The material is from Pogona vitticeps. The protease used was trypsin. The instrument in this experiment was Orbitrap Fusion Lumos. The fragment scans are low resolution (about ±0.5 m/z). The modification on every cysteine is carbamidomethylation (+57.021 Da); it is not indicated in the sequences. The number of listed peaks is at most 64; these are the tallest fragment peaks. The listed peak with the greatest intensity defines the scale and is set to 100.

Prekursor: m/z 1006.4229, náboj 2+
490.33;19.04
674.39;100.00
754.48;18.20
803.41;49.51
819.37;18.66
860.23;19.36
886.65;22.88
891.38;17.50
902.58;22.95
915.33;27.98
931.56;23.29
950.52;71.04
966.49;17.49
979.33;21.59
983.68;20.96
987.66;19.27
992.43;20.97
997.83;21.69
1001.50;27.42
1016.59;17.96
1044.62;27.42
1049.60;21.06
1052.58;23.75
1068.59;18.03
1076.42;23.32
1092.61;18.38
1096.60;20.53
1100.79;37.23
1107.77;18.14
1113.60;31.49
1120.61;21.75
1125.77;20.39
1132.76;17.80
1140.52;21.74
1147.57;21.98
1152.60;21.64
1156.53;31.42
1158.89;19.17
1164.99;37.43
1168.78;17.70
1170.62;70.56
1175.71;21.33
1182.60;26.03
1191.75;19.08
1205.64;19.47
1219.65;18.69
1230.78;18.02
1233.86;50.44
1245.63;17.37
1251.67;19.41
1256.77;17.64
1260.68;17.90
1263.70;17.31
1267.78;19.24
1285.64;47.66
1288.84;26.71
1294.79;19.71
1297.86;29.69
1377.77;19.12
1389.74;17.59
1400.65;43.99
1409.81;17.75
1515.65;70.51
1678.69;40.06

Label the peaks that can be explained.
490.33 is y(4), 674.39 is y(6), 803.41 is y(7), 950.52 is y(8), 1113.60 is y(9), 1152.60 is y(10)-H2O, 1170.62 is y(10), 1285.64 is y(11), 1400.65 is y(12), 1515.65 is y(13), 1678.69 is y(14)

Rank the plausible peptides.
1. IGYYDDDGYFEPSPSMR (very strong)

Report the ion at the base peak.
The peak at m/z 674.39 is y(6): the last 6 residues (PSPSMR), charge 1+.

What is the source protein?
Vitamin D3 hydroxylase-associated protein-like (LOC110086550, A0ABM5G7Q6), residues 334 to 350; number of other genes with the same peptide: 2.

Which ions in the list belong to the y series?
y4, y6, y7, y8, y9, y10, y11, y12, y13 and y14.